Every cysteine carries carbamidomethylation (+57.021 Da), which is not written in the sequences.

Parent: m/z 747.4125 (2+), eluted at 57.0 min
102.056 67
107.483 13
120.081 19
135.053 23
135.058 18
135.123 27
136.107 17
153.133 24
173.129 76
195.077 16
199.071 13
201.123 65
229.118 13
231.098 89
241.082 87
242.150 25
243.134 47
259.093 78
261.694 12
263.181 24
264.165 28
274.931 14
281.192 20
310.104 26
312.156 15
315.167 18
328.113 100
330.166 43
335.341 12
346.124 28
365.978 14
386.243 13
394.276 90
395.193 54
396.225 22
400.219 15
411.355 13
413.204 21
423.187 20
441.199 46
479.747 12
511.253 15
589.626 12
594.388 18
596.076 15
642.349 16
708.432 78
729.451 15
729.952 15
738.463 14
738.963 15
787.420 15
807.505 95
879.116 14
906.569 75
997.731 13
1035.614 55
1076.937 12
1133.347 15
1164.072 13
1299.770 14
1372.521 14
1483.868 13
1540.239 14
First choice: EESLEVVNSILQK(+6) (99%)
Calculated monoisotopic mass: 1492.8080 Da
Precursor error: +1.6 ppm
Bonds covered: 10 of 12
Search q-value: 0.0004
Protein: Cytosolic 5'-nucleotidase 3A (Nt5c3a, Q9D020)
Species: Mus musculus
Order not fixed by the main ion series: S9-I10
Fragment ions: 102.056: a(1) | 135.123: y(1)-H2O | 136.107: y(1)-NH3 | 153.133: y(1) | 173.129: SL-CO internal | 201.123: SL internal | 229.118: EV internal | 231.098: a(2) | 241.082: b(2)-H2O | 242.150: LQ internal | 243.134: LE internal | 259.093: b(2) | 263.181: y(2)-H2O | 264.165: y(2)-NH3 | 281.192: y(2) | 312.156: ESL-H2O internal | 315.167: NSI internal | 328.113: b(3)-H2O | 330.166: ESL internal | 346.124: b(3) | 394.276: y(3) | 400.219: VVNS internal | 441.199: b(4)-H2O | 594.388: y(5) | 708.432: y(6) | 807.505: y(7) | 906.569: y(8) | 1035.614: y(9)

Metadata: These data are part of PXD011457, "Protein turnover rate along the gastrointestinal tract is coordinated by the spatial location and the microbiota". The origin of the sample is Mus musculus. Sample conditions: treatment: germ-free. Proteins were subjected to digestion with trypsin. MS/MS fragmentation: HCD.